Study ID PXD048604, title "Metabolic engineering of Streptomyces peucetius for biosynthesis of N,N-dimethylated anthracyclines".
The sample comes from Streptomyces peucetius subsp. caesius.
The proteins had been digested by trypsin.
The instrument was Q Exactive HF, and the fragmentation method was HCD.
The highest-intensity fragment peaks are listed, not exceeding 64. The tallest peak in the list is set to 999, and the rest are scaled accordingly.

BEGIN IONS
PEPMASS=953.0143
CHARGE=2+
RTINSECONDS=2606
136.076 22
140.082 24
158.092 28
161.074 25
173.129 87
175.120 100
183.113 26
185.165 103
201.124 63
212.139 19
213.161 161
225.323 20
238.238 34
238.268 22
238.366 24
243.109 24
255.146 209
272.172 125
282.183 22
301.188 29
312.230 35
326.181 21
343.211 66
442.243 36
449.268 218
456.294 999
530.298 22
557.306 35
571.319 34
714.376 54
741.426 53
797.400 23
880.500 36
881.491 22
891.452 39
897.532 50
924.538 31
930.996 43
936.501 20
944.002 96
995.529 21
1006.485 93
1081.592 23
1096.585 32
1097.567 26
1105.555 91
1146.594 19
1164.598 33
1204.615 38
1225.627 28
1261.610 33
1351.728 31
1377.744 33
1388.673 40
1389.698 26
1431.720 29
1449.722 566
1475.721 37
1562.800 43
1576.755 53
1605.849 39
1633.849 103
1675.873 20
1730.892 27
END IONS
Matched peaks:
ion	m/z
immonium Y	136.08
y(1)-NH3	158.09
VT-CO internal	173.13
y(1)	175.12
VT-H2O internal	183.11
a(2)	185.17
VT internal	201.12
b(2)	213.16
y(2)-NH3	255.15
y(2)	272.17
LAP internal	282.18
b(3)	312.23
y(3)-NH3	326.18
y(3)	343.21
DRGI internal	442.24
y(8)++	449.27
y(4)	456.29
y(10)++	557.31
y(5)	571.32
y(7)	741.43
y(14)++	797.40
y(8)-NH3	880.50
y(8)	897.53
precursor-H2O++	944.00
y(9)-NH3	995.53
y(10)-NH3	1096.59
b(10)-H2O	1146.59
b(10)	1164.60
y(11)-NH3	1225.63
y(12)-NH3	1388.67
b(13)-H2O	1431.72
b(13)	1449.72
y(13)-NH3	1475.72
b(14)	1562.80
y(14)-NH3	1576.76
a(15)	1605.85
b(15)	1633.85
b(16)	1730.89
Proposed peptide: LVVTSYETDRGIDLAPR
Confidence in the match: very high
Mods: none
Formula: C83H137N23O28
Precursor mass error: +7.2 ppm
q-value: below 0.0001
Protein: RNA polymerase-binding protein RbpA (rbpA, A0ABY6I4U8)
Residues: 11-27
Organism: Streptomyces peucetius
Order not fixed by the main ion series: L1-V2, T4-E7, T8-D9, G11-I12